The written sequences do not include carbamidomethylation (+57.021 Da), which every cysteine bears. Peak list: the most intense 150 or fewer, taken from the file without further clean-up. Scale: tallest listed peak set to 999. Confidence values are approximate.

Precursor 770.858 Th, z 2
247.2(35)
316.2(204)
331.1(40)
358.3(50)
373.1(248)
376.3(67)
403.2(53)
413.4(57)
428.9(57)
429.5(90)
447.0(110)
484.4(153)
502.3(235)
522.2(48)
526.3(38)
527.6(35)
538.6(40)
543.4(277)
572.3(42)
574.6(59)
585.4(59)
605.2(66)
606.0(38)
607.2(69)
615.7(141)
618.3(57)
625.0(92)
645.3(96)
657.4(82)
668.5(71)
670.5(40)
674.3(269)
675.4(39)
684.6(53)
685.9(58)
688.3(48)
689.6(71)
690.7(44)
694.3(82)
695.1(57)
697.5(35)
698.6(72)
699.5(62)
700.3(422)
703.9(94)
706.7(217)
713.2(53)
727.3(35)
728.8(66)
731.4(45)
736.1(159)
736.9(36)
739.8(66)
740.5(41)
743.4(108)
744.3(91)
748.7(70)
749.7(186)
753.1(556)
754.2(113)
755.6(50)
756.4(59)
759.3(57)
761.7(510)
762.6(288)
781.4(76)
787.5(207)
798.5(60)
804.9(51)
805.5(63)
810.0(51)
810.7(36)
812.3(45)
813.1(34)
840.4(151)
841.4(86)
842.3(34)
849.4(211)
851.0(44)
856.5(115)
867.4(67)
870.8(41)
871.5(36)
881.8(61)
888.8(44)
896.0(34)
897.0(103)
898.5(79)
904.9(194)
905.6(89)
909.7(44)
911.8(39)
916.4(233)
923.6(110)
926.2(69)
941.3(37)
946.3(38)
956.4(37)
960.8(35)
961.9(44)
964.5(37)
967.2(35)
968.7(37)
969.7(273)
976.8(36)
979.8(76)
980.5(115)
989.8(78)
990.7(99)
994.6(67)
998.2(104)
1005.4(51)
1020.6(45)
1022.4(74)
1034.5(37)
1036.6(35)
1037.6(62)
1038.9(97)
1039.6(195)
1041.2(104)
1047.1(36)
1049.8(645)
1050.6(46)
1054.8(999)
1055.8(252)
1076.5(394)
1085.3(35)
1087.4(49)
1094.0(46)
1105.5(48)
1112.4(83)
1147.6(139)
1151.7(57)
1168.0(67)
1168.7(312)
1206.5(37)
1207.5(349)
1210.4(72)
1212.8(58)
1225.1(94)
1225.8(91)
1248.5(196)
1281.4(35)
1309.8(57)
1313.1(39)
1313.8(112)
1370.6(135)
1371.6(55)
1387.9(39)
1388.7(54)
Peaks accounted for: 316.2 -> y(2) | 526.3 -> y(4)-NH3 | 543.4 -> y(4) | 607.2 -> b(5)-H2O | 625.0 -> y(10)++ | 657.4 -> y(5)-NH3 | 674.3 -> y(5) | 675.4 -> y(5) isotope | 761.7 -> precursor-H2O++ | 787.5 -> y(6) | 849.4 -> b(7)-H2O | 867.4 -> b(7) | 898.5 -> y(7)-H2O | 916.4 -> y(7) | 980.5 -> b(8)-H2O | 1076.5 -> y(8) | 1112.4 -> b(9) | 1147.6 -> y(9) | 1207.5 -> b(10)-H2O | 1248.5 -> y(10) | 1370.6 -> b(11)-H2O | 1388.7 -> b(11)
Hits:
  EYTACELMNIYK[Label:13C(6)], very strong
Modifications: a heavy SILAC label on K12; Chemical formula: C61[13C]6H103N15O22S2; Explained intensity: 24%; Cleavages seen: 10 of 11; Source protein: Phenylalanine--tRNA ligase beta subunit (Farsb, Q9WUA2); Protein positions: 191-202; Taxon: Mus musculus

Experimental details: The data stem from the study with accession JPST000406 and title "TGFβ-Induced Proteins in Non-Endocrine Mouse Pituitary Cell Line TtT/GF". Species sampled: Mus musculus. Sample details: strain: TtT/GF; material: cultured cells; silac mix: vehicle (light) and TGFβ (heavy); fraction: fraction 3. Protein digestion was performed with trypsin. Mass spectrometer: LTQ Orbitrap. Fragment m/z values are accurate only to about 0.5.